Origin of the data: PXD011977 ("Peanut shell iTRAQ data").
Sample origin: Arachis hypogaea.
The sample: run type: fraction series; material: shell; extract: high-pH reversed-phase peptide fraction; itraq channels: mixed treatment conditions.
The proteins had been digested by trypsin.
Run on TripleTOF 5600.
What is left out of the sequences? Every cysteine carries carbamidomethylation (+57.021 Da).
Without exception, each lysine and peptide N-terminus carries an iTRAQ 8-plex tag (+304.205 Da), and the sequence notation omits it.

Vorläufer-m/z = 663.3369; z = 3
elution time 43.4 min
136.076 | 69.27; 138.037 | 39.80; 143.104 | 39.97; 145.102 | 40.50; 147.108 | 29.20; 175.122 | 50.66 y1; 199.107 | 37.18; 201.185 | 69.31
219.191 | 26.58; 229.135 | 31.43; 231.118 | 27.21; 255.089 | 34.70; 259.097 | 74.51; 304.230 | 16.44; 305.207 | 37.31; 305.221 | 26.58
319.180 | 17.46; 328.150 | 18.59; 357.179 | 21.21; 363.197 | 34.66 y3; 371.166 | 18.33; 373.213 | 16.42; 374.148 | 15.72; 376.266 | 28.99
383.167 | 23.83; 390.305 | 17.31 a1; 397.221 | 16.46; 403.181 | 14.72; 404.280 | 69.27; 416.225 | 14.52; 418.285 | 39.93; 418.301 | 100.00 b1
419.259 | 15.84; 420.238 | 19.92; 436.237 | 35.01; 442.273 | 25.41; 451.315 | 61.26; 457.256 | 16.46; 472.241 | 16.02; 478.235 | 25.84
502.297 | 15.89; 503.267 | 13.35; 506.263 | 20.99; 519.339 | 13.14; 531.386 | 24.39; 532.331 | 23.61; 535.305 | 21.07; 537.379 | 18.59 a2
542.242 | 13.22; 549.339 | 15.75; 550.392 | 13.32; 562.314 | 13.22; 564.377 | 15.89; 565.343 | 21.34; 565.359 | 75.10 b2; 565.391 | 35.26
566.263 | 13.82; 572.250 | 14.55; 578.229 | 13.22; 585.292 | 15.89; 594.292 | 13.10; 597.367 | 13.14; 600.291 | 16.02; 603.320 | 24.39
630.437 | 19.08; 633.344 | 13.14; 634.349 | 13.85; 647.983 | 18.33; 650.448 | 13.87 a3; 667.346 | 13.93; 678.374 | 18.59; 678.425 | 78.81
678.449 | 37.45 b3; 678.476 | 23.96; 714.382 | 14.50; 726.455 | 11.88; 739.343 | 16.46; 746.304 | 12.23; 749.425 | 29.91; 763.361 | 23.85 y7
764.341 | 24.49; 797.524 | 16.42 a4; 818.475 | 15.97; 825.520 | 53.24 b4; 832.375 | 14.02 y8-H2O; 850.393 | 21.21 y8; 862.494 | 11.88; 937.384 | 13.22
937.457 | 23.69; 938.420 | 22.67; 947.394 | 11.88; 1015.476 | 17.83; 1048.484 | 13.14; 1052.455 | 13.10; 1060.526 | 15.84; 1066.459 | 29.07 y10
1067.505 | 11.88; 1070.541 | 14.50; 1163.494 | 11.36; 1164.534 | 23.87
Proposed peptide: LFLFPESSVADDTSR
Match confidence: 0.99
PTMs: only the fixed ones
Chemical formula: C82[13C]7H138N21[15N]O29
Theoretical neutral mass: 1987.0205 Da
Share of listed intensity explained: 20%
Source protein: PB1 domain-containing protein (Ahy_A03g011719, A0A445DRN3)
Location: 132-146
Taxon: Arachis hypogaea
Observed mass: 1986.989 Da
Order not fixed by the main ion series: E6-S7, V9-D12, T13-S14